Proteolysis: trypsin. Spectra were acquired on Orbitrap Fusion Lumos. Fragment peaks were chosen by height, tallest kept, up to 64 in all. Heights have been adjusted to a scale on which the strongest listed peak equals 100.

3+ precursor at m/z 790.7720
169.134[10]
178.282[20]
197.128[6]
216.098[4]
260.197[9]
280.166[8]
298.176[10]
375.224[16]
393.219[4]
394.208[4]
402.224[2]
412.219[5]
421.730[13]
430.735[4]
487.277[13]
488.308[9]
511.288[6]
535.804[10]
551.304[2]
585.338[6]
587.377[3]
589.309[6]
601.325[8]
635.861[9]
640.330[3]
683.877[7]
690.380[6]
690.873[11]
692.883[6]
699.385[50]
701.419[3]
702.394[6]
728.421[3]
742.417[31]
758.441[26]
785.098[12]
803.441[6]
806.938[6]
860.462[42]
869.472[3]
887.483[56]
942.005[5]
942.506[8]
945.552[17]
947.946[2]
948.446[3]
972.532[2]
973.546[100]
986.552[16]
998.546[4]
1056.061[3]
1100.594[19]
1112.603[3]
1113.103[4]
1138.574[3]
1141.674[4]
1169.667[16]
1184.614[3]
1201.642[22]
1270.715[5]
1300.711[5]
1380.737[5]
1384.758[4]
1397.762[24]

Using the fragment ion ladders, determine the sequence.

The precursor, m/z 790.7720 with charge state 3+, has neutral mass 2369.294 Da.

y ions read from the C-terminal end; the starting point is water plus a proton (19.018):
y2 260.197: +241.179 = a gap, perhaps K + L/I
y3 375.224: +115.027 = D
y4 488.308: +113.084 = L/I
y5 587.377: +99.069 = V
y6 701.419: +114.042 = N
y7 758.441: +57.022 = G
y8 887.483: +129.042 = E
y9 986.552: +99.069 = V
y10 1100.594: +114.042 = N
y11 1201.642: +101.048 = T
y12 1300.711: +99.069 = V
y13 1397.762: +97.051 = P
From the last y ion to the whole peptide (MH+): 972.54 = a stretch of undetermined residues

With a proton (1.007) as the starting point, the b ladder from the N-terminus reads:
b 589.309: +588.302 = a stretch of undetermined residues
b 702.394: +113.085 = L/I
b 803.441: +101.047 = T
b 860.462: +57.021 = G
b 973.546: +113.084 = L/I
b 1169.667: +196.121 = a gap, perhaps P + V
b 1270.715: +101.048 = T
b 1384.758: +114.043 = N

Sequence with mass gaps: {588.302}LTGLPVTNVEGNVLD{241.179}. Leu and Ile weigh the same, so both are written L.

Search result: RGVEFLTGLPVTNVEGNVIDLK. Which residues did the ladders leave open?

Gap 588.302 -> RGVEF (588.302)
Gap 241.179 -> LK (241.179)
The peptide's calculated mass is 2369.295 Da.

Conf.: 99%
Peak labels:
m/z 169.13: internal-PV-CO
m/z 197.13: internal-PV
m/z 216.10: internal-TN
m/z 260.20: y2
m/z 280.17: internal-PVT-H2O
m/z 298.18: internal-PVT
m/z 375.22: y3
m/z 393.22: b7-H2O++
m/z 402.22: b7++
m/z 412.22: internal-PVTN
m/z 421.73: b8-H2O++
m/z 430.74: b8++
m/z 487.28: b9++
m/z 488.31: y4
m/z 511.29: internal-PVTNV
m/z 535.80: b10++
m/z 585.34: b11++
m/z 587.38: y5
m/z 589.31: b5
m/z 601.33: y11++
m/z 635.86: b12++
m/z 640.33: internal-PVTNVE
m/z 683.88: b13-H2O++
m/z 690.38: y13-H2O++
m/z 690.87: y13-NH3++
m/z 692.88: b13++
m/z 699.39: y13++
m/z 701.42: y6
m/z 702.39: b6
m/z 742.42: b14++
m/z 758.44: y7
m/z 785.10: p-NH3+++
m/z 803.44: b7
m/z 806.94: b15++
m/z 860.46: b8
m/z 869.47: y8-H2O
m/z 887.48: y8
m/z 942.01: b18++
m/z 942.51: b18++ 13C
m/z 945.55: a9
m/z 973.55: b9
m/z 986.55: y9
m/z 998.55: b19++
m/z 1056.06: b20++
m/z 1100.59: y10
m/z 1112.60: b21++
m/z 1113.10: b21++ 13C
m/z 1141.67: a11
m/z 1169.67: b11
m/z 1184.61: y11-NH3
m/z 1201.64: y11
m/z 1270.72: b12
m/z 1300.71: y12
m/z 1380.74: y13-NH3
m/z 1384.76: b13
m/z 1397.76: y13